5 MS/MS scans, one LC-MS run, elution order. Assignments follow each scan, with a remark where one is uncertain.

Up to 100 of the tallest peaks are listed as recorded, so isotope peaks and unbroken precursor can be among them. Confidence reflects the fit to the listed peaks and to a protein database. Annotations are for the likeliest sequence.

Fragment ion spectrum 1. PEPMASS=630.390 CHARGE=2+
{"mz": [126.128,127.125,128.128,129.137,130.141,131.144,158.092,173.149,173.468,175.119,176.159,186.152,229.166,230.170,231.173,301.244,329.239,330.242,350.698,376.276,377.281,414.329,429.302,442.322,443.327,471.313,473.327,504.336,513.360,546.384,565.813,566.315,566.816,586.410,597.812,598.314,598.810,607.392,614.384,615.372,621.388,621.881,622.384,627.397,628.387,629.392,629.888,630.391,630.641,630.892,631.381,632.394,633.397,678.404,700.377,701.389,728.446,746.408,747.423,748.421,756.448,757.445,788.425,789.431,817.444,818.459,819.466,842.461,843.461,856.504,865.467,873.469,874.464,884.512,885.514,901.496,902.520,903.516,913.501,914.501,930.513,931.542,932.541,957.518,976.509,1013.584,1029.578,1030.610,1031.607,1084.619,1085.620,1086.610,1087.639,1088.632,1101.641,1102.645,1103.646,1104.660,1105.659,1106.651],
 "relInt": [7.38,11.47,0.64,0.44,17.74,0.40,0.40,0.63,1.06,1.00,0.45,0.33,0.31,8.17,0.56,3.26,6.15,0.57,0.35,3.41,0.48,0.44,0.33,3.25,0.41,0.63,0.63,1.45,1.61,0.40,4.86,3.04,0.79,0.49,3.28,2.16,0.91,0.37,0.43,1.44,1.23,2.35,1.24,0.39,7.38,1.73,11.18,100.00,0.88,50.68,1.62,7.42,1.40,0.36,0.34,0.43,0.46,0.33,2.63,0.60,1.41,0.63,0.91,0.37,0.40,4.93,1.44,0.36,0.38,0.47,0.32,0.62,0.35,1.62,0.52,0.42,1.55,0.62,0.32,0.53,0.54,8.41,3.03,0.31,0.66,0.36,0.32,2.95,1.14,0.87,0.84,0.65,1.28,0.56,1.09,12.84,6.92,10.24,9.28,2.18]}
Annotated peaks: 376.28 (y1 +K(tmt)); 504.34 (y2 +Q); 632.39 (y3 +Q); 747.42 (y4 +D); 818.46 (y5 +A); 931.54 (y6 +L); 329.24 (b1 +(tmt)-V); 442.32 (b2 +L); 513.36 (b3 +A); 628.39 (b4 +D); 756.45 (b5 +Q); 884.51 (b6 +Q); 614.38 (y3-H2O); 615.37 (y3-NH3); 301.24 (a1); 414.33 (a2); 621.39 (precursor-H2O++); 621.88 (precursor-NH3++); 630.39 (precursor++); 230.17 (whole tag); 126.13 (reporter); 127.13 (reporter); 128.13 (reporter); 129.14 (reporter); 130.14 (reporter); 131.14 (reporter); 231.17 (whole tag isotope); 330.24 (b1 isotope); 377.28 (y1 isotope); 443.33 (b2 isotope); 622.38 (precursor-NH3++ isotope); 629.39 (b4 isotope); 630.89 (precursor++ isotope); 633.40 (y3 isotope); 748.42 (y4 isotope); 757.45 (b5 isotope); 819.47 (y5 isotope); 885.51 (b6 isotope); 932.54 (y6 isotope)
Rank 1: (tmt)-VLADQQK(tmt)
Assignment confidence: good, 90%
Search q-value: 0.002

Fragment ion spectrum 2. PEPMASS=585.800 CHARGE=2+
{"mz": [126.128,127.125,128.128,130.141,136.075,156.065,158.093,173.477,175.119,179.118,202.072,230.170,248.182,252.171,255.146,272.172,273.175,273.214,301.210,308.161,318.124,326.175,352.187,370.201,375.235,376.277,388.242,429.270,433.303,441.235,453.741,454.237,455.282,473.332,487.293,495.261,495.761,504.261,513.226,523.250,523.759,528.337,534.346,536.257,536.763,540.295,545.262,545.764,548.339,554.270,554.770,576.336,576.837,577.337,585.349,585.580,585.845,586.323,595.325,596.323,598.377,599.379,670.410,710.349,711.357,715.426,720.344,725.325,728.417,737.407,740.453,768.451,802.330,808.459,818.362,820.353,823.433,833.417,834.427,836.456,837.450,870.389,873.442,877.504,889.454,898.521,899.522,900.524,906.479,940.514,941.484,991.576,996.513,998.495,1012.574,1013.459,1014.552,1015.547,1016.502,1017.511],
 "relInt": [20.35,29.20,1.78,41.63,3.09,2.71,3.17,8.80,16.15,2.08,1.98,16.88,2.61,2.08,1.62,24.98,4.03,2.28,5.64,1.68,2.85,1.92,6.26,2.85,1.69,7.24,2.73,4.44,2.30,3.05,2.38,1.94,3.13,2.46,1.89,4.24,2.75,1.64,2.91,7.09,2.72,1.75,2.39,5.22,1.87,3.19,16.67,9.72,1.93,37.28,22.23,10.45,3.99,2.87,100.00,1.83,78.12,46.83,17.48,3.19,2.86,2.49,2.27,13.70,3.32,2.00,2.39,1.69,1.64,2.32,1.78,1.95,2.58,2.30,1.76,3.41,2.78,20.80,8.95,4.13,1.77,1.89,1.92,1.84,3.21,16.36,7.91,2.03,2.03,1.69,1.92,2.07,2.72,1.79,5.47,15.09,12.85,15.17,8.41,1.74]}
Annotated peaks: 175.12 (y1 +R); 870.39 (y6); 301.21 (b1 +(tmt)-A); 429.27 (b2 +Q); 576.34 (b3 +F); 836.46 (b5 +PY); 158.09 (y1-NH3); 318.12 (y2-NH3); 725.33 (y5-NH3); 273.21 (a1); 548.34 (a3); 808.46 (a5); 136.08 (imm Y); 230.17 (whole tag); 126.13 (reporter); 127.13 (reporter); 128.13 (reporter); 130.14 (reporter); 577.34 (b3 isotope)
Rank 1: (tmt)-AQFPYC(cam)R
Assignment confidence: speculative, 35%

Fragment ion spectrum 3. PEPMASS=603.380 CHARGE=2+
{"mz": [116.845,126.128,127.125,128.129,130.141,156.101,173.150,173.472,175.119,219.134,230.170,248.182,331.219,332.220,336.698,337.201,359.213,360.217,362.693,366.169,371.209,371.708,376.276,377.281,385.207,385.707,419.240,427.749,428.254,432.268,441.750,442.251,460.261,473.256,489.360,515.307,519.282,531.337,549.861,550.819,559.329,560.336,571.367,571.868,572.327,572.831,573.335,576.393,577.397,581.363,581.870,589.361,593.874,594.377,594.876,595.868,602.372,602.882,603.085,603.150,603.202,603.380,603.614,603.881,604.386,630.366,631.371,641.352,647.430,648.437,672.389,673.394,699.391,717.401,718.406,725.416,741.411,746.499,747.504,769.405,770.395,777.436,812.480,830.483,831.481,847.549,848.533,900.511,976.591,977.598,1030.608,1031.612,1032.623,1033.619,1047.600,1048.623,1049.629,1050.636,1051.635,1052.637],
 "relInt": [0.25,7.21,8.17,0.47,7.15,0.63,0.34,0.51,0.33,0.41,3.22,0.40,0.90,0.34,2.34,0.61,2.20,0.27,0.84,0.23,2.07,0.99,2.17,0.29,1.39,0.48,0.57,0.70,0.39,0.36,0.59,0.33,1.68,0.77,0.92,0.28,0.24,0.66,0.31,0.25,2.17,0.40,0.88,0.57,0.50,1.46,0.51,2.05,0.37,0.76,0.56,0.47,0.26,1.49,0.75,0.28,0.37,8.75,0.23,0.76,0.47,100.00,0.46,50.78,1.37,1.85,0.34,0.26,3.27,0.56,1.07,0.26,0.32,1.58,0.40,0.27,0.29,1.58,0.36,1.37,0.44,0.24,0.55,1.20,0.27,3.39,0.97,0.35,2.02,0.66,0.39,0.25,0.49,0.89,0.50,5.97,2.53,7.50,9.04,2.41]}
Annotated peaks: 376.28 (y1 +K(tmt)); 489.36 (y2 +L); 576.39 (y3 +S); 647.43 (y4 +A); 746.50 (y5 +V); 847.55 (y6 +T); 359.21 (b1 +(tmt)-E); 460.26 (b2 +T); 559.33 (b3 +V); 630.37 (b4 +A); 717.40 (b5 +S); 830.48 (b6 +L); 699.39 (b5-H2O); 812.48 (b6-H2O); 331.22 (a1); 432.27 (a2); 531.34 (a3); 602.37 (a4); 594.38 (precursor-H2O++); 603.38 (precursor++); 230.17 (whole tag); 126.13 (reporter); 127.13 (reporter); 128.13 (reporter); 130.14 (reporter); 332.22 (a1 isotope); 360.22 (b1 isotope); 377.28 (y1 isotope); 560.34 (b3 isotope); 577.40 (y3 isotope); 594.88 (precursor-H2O++ isotope); 603.88 (precursor++ isotope); 604.39 (precursor++ 2nd isotope); 631.37 (b4 isotope); 648.44 (y4 isotope); 718.41 (b5 isotope); 747.50 (y5 isotope); 831.48 (b6 isotope)
Rank 1: (tmt)-ETVASLK(tmt)
Assignment confidence: good, 90%
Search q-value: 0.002

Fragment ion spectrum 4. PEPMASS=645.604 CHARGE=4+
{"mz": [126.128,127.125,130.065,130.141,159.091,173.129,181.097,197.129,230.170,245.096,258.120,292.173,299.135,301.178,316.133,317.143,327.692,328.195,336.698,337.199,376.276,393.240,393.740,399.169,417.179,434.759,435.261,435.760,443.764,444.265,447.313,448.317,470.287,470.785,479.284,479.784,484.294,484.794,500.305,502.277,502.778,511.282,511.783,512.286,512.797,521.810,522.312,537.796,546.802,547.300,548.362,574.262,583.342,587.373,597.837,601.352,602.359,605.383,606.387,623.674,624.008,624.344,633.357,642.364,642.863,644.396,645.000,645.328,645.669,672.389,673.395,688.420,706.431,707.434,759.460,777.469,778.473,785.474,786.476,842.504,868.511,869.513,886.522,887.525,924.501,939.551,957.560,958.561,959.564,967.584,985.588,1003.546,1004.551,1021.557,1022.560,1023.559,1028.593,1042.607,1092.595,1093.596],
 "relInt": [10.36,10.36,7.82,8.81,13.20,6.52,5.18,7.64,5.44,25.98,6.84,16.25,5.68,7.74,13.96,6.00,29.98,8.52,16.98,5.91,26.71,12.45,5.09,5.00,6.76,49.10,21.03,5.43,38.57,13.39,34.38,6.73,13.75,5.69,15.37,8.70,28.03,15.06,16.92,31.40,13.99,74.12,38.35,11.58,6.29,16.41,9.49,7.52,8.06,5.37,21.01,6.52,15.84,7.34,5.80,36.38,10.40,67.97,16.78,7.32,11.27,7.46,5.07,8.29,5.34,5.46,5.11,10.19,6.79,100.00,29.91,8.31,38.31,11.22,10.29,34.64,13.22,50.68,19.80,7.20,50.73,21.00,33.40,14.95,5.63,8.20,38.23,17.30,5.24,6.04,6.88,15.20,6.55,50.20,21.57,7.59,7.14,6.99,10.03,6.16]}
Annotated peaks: 376.28 (y1 +K(tmt)); 447.31 (y2 +A); 548.36 (y3 +T); 605.38 (y4 +G); 706.43 (y5 +T); 777.47 (y6 +A); 924.50 (y7 +M(ox)); 1021.56 (y8 +P); 511.28 (y8++); 1092.60 (y9 +A); 546.80 (y9++); 500.31 (b3 +(tmt)-AAQ); 601.35 (b4 +T); 672.39 (b5 +A); 785.47 (b6 +L); 886.52 (b7 +T); 985.59 (b8 +V); 1042.61 (b9 +G); 587.37 (y4-H2O); 688.42 (y5-H2O); 759.46 (y6-H2O); 957.56 (y8-CH4SO); 1003.55 (y8-H2O); 479.28 (y8-CH4SO++); 502.28 (y8-H2O++); 1028.59 (y9-CH4SO); 537.80 (y9-H2O++); 583.34 (b4-H2O); 868.51 (b7-H2O); 967.58 (b8-H2O); 644.40 (a5); 245.10 (internal PM(ox)); 316.13 (internal APM(ox)); 417.18 (internal PM(ox)AT); 159.09 (imm W); 230.17 (whole tag); 126.13 (reporter); 127.13 (reporter); 130.14 (reporter); 448.32 (y2 isotope); 479.78 (y8-CH4SO++ isotope); 502.78 (y8-H2O++ isotope); 511.78 (y8++ isotope); 512.29 (y8++ 2nd isotope); 547.30 (y9++ isotope); 602.36 (b4 isotope); 606.39 (y4 isotope); 673.40 (b5 isotope); 707.43 (y5 isotope); 778.47 (y6 isotope); 786.48 (b6 isotope); 869.51 (b7-H2O isotope); 887.53 (b7 isotope); 958.56 (y8-CH4SO isotope); 959.56 (y8-CH4SO 2nd isotope); 1004.55 (y8-H2O isotope); 1022.56 (y8 isotope); 1023.56 (y8 2nd isotope); 1093.60 (y9 isotope)
Rank 1: (tmt)-AAQTALTVGSTAWAPM(ox)ATGTAK(tmt)
Assignment confidence: firm, 99%
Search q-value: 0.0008

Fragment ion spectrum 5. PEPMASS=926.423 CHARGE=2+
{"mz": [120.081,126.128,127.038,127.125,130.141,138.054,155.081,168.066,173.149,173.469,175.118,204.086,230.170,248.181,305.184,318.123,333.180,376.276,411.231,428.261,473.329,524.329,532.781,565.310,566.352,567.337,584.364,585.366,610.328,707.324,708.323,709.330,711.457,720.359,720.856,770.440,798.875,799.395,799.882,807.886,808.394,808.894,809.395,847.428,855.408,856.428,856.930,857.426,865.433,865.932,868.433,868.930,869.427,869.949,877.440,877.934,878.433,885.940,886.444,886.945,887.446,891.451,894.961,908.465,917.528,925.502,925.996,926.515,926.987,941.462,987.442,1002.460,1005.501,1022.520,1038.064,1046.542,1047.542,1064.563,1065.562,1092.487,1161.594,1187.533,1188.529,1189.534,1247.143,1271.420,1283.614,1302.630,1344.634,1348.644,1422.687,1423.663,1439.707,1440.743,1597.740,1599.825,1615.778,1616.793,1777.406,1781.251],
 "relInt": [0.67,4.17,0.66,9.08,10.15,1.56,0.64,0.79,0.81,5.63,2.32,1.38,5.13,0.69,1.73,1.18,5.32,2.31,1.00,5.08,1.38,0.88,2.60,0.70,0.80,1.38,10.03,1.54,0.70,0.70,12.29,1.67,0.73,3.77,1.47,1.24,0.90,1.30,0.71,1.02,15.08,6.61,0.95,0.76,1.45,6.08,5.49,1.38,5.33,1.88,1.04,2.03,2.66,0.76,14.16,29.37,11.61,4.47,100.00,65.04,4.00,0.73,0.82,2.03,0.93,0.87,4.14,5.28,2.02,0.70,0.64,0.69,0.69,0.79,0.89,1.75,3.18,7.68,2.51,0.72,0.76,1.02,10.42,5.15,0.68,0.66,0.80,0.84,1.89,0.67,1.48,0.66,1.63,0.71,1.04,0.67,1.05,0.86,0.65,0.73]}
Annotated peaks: no assignments
Rank 1: unknown

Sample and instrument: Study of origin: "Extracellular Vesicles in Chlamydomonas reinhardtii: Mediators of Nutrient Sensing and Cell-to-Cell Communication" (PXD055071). Biological source: Chlamydomonas reinhardtii. The sample: material: extracellular vesicles from culture medium. Protease for the digest: trypsin. Instrument: Orbitrap Fusion, HCD.